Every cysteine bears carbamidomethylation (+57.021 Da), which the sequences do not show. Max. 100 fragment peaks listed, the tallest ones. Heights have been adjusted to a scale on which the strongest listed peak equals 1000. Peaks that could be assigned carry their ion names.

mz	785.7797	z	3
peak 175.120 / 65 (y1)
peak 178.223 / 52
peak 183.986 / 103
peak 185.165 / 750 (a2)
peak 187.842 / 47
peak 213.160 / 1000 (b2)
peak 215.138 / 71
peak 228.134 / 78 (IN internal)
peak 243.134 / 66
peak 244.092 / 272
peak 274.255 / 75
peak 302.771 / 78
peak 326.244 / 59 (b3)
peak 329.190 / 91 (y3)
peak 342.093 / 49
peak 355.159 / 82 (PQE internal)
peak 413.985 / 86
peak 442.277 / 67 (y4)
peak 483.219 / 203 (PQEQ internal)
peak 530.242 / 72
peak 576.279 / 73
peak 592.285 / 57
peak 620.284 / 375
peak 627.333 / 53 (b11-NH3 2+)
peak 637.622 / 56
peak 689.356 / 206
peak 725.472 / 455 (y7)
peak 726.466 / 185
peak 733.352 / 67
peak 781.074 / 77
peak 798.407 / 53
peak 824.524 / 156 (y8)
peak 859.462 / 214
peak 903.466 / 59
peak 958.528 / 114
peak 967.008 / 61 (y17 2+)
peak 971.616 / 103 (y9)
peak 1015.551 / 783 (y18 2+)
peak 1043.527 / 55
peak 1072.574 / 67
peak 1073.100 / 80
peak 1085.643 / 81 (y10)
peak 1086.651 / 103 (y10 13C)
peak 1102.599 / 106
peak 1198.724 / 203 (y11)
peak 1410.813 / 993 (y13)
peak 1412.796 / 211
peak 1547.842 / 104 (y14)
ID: VLIPQEQHPDINFVGLLIGPR (0.99)
Modifications: none; Formula: C109H175N29O29; Theoretical neutral mass: 2354.3111 Da; Explained intensity: 64%; Cleavages seen: 13 of 20; Observed mass: 2354.317 Da; Order not fixed by the main ion series: V1-L2, Q5-Q7, P9-D10, G15-L17, G19-P20

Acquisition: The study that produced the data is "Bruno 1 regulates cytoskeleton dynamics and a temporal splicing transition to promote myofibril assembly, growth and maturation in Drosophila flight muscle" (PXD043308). The specimen is from Drosophila melanogaster. The study examines how the CELF family RNA-binding protein Bruno 1 (Bru1) controls myofibril assembly, growth and maturation and a developmental splicing transition in Drosophila indirect flight muscle. Whole-proteome label-free mass spectrometry compared control (w1118) and bru1 mutant (bru1M2) flight muscle at 72 h after puparium formation and in 1-day adults, with 4 biological replicates per genotype, alongside mRNA-Seq. Recorded for this sample: material: flight muscle. Proteolysis was carried out with trypsin. Tandem mass spectra were obtained on Q Exactive HF by means of HCD fragmentation.